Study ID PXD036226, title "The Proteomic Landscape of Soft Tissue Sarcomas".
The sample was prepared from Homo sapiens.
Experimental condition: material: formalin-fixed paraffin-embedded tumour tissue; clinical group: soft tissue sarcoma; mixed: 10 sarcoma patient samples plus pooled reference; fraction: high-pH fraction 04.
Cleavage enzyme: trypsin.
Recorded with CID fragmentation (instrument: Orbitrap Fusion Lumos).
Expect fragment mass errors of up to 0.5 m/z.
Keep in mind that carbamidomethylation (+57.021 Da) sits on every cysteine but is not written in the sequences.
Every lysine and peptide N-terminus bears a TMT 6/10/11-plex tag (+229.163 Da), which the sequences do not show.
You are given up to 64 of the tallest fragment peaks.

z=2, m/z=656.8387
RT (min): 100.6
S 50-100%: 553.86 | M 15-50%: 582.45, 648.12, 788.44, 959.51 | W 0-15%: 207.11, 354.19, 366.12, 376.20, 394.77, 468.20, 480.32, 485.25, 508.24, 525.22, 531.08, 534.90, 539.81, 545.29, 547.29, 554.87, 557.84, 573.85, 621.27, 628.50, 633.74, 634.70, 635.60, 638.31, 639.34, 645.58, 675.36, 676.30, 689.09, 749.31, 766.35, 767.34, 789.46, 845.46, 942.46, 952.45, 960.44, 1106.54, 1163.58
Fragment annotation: 207.11 -> y2 | 354.19 -> y3 | 468.20 -> y4 | 525.22 -> y5 | 638.31 -> y6 | 766.35 -> y7 | 547.29 -> b3 | 675.36 -> b4 | 788.44 -> b5 | 845.46 -> b6 | 959.51 -> b7 | 1106.54 -> b8 | 1163.58 -> b9 | 621.27 -> y6-NH3 | 648.12 -> precursor-H2O 2+ | 639.34 -> y6 isotope | 676.30 -> b4 isotope | 767.34 -> y7 isotope | 789.46 -> b5 isotope | 960.44 -> b7 isotope
Best match: MSVQLGNFGM
Certainty: 0.99
PTMs: only the fixed ones; Calculated mass: 1311.6518 Da; Intensity explained: 44%; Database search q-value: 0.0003; Protein match: Asporin (ASPN, Q9BXN1); Protein's organism: Homo sapiens; Precursor neutral mass: 1311.663 Da